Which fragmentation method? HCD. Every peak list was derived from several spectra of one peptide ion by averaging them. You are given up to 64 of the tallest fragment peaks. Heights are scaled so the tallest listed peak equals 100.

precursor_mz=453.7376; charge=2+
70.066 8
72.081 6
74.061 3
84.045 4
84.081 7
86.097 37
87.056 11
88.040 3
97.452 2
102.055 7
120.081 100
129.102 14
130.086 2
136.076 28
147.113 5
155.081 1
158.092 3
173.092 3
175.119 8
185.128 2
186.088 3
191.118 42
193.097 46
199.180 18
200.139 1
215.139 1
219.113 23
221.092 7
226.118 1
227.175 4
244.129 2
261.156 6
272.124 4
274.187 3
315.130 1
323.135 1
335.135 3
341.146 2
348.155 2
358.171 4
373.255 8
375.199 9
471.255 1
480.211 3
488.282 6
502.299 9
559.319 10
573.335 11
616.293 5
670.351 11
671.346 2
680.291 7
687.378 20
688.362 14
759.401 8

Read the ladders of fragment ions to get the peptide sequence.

Precursor: m/z 453.7376; charge: 2+; neutral mass: 905.461 Da.

Start at 19.018 (water plus a proton) and follow the y series from the C-terminus:
y1 147.113: +128.095 = K
y2 261.156: +114.043 = N
y3 375.199: +114.043 = N
y4 488.282: +113.083 = L/I
y5 559.319: +71.037 = A
y6 688.362: +129.043 = E
y7 759.401: +71.039 = A
Gap from the last y ion to MH+: 147.07 = F

Reading from the N-terminal end, the b series starts at a proton (1.007):
b2 219.113: +218.106 = a gap that may be A + F (this step gives no order)
b3 348.155: +129.042 = E

The matched peptide is FAEALNNK, calculated mass 905.461 Da. The mass differences alone cannot distinguish L from I.

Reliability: 99%
Annotated peaks: 147.113 [y1], 261.156 [y2], 375.199 [y3], 488.282 [y4], 559.319 [y5], 688.362 [y6], 759.401 [y7], 219.113 [b2], 348.155 [b3], 129.102 [y1-H2O], 130.086 [y1-NH3], 244.129 [y2-NH3], 358.171 [y3-NH3], 471.255 [y4-NH3], 670.351 [y6-H2O], 191.118 [a2], 185.128 [internal AL], 272.124 [internal AEA], 84.045 [immonium E-H2O], 84.081 [immonium K-NH3], 86.097 [immonium L/I], 87.056 [immonium N], 102.055 [immonium E], 120.081 [immonium F], 671.346 [y6-H2O 13C]